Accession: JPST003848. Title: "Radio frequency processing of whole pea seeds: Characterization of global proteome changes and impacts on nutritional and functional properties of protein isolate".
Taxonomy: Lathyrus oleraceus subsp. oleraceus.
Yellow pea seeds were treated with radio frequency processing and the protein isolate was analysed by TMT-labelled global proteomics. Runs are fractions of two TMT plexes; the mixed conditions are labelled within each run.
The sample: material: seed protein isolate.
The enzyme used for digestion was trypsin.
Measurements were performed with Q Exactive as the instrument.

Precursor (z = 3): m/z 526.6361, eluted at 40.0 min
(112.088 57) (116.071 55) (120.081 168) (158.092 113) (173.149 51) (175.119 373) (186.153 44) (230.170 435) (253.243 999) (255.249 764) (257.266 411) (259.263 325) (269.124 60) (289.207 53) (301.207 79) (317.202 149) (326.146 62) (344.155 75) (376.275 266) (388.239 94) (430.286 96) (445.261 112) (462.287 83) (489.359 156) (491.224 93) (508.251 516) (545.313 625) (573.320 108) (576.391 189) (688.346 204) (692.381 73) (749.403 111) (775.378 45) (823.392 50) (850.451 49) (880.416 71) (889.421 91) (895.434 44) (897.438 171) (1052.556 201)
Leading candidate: [+229.1629]-ASGQDSNLSLK[+229.1629]
ID confidence: 0.99
Molecular formula: C61[13C]8H118N16[15N]2O23 | Theoretical neutral mass: 1576.8826 Da | Precursor error: +2.4 ppm | Intensity explained: 23% | Bonds covered: 10 of 10 | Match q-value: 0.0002 | Protein's organism: Pisum sativum | Stretches of unproven order: none
Assignments: [(230.17, "whole tag"), (376.28, "y1+"), (688.35, "b5+"), (576.39, "y3+"), (489.36, "y2+"), (445.26, "b3+"), (573.32, "b4+"), (388.24, "b2+"), (889.42, "b7+"), (301.21, "b1+"), (775.38, "b6+")]
Probably mixed in: [+229.1629]-SLDFGER (2+), giving y1+ 175.12, b2+ 430.29, y4+ 508.25, b3+ 545.31, b4+ 692.38, b5+ 749.40